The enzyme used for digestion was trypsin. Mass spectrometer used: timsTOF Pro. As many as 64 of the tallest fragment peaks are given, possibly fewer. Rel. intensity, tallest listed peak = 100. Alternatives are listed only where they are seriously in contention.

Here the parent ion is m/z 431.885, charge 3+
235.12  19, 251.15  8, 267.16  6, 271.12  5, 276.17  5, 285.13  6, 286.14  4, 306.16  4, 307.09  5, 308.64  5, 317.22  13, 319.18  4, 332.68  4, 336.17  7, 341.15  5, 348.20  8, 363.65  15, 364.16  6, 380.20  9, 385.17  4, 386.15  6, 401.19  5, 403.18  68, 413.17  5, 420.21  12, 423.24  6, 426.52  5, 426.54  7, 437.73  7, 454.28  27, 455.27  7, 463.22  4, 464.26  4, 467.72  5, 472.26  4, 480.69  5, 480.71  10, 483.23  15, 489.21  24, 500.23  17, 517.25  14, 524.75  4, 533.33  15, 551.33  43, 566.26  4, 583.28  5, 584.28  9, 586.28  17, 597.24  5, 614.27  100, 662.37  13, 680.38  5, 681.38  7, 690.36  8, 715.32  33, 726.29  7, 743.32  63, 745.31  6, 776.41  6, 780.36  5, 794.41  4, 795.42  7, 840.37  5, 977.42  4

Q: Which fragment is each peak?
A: 317.22 [y3]; 454.28 [y4]; 551.33 [y5]; 276.17 [y5++]; 680.38 [y6]; 794.41 [y7]; 403.18 [b3]; 500.23 [b4]; 614.27 [b5]; 743.32 [b6]; 840.37 [b7]; 977.42 [b8]; 489.21 [b8++]; 662.37 [y6-H2O]; 776.41 [y7-H2O]; 437.73 [y8-NH3++]; 271.12 [b2-NH3]; 385.17 [b3-H2O]; 386.15 [b3-NH3]; 597.24 [b5-NH3]; 726.29 [b6-NH3]; 363.65 [b6-NH3++]; 480.71 [b8-NH3++]; 586.28 [a5]; 715.32 [a6]; 235.12 [int PH]; 341.15 [int PNE]; 483.23 [int RDPN]

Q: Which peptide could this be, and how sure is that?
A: MRDPNEPHIGK
ID confidence: 0.99

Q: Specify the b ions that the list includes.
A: b3, b4, b5, b6, b7 and b8.